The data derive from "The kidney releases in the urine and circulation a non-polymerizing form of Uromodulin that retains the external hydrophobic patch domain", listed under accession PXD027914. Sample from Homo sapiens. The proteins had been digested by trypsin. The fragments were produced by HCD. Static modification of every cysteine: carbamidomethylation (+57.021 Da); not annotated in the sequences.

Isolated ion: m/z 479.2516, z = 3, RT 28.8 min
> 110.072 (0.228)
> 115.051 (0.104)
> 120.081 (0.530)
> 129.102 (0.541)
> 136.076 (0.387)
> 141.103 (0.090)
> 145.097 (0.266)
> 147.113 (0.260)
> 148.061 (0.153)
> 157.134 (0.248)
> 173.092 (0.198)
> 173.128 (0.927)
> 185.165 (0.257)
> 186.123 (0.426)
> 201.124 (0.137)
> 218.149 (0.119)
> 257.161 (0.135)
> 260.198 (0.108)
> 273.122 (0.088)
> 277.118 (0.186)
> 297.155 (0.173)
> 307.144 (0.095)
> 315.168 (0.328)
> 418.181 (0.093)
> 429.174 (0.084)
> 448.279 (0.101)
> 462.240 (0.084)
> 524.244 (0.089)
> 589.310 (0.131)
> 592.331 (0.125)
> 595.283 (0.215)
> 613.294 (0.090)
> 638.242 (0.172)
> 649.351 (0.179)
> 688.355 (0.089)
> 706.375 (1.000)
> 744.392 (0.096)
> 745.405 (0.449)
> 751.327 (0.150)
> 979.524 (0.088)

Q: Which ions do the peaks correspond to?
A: y1 at 147.113, y2 at 260.198, y4 at 448.279, y6 at 592.331, y7 at 649.351, y8 at 706.375, b2 at 173.092, y1-18 at 129.102, y8-18 at 688.355, b8-18 at 613.294, a2 at 145.097, internal TGGG at 273.122, internal GGLS at 315.168

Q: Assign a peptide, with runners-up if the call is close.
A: ATGGGLSSVGGGSSTIK (confidence 0.99)

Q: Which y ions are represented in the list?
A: y1, y2, y4, y6, y7 and y8.